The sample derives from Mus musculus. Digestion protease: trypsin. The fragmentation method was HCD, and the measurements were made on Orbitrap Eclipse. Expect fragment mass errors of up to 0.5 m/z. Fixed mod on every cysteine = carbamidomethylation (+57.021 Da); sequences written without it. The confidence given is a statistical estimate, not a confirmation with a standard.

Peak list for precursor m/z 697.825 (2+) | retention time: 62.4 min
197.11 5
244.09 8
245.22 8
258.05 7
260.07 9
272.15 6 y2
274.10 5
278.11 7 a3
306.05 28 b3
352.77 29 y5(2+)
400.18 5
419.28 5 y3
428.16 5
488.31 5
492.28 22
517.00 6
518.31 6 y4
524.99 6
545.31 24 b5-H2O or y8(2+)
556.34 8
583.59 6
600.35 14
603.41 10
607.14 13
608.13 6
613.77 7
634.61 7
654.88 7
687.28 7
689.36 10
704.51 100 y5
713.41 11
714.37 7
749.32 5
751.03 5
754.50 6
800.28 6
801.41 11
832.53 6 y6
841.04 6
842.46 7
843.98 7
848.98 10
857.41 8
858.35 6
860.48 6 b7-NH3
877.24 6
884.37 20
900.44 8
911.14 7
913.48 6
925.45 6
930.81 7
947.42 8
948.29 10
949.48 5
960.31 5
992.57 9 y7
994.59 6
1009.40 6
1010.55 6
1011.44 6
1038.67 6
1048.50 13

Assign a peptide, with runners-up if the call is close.
(pyro)-QGHPCQWVFPR (high)

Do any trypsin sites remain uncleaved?
None present.

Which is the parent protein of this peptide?
E3 ubiquitin-protein ligase RNF213 (Rnf213, E9Q555), residues 4247 to 4257.

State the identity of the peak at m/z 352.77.
At m/z 352.77: y5(2+), corresponding to the last 5 residues (WVFPR), charge 2+.